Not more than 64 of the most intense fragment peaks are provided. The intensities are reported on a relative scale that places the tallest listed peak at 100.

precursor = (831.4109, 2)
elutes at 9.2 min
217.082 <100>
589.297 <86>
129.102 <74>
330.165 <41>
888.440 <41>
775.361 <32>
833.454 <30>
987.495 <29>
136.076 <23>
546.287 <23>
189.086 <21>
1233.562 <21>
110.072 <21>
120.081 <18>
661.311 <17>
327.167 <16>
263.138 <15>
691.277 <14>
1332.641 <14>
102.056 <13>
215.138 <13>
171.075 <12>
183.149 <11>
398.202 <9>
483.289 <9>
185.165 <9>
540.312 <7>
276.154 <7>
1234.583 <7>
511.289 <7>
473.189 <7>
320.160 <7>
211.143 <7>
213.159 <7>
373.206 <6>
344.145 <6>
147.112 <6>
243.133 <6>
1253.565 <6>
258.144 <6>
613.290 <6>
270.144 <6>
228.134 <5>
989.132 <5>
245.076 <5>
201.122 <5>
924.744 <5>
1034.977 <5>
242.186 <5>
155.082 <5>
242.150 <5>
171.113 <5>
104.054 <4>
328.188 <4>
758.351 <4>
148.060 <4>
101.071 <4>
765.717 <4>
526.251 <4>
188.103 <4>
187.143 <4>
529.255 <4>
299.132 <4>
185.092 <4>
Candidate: SEIVDMVLNDGNVEK
Est. probability: 0.99
Lower-ranked matches: none close
Calculated monoisotopic mass: 1660.7978 Da
Explained intensity: 50%
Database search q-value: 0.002
Protein match: Sulfotransferase 1B1 (Sult1b1, Q9QWG7)
Protein positions: 55-69
Protein's organism: Mus musculus
Neutral mass: 1660.807 Da
What each peak is:
147.11  y1 +K
276.15  y2 +E
546.29  y5 +GNV
661.31  y6 +D
775.36  y7 +N
888.44  y8 +L
1332.64  y12
217.08  b2 +SE
330.17  b3 +I
129.10  y1-H2O
258.14  y2-H2O
529.26  y5-NH3
526.25  b5-H2O
189.09  a2
185.17  IV-CO internal
213.16  IV internal
215.14  EI-CO internal
228.13  LN internal
243.13  EI internal
328.19  IVD internal
102.06  Imm-E
104.05  Imm-M

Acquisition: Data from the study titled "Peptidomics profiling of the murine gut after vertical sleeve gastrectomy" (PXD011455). Sample species: Mus musculus. Recorded for this sample: extract: 80% acetonitrile supernatant, HLB solid phase extraction, reduced and alkylated peptides. The peptides under study were measured in the absence of a protease digestion step. The spectra were recorded on Q Exactive.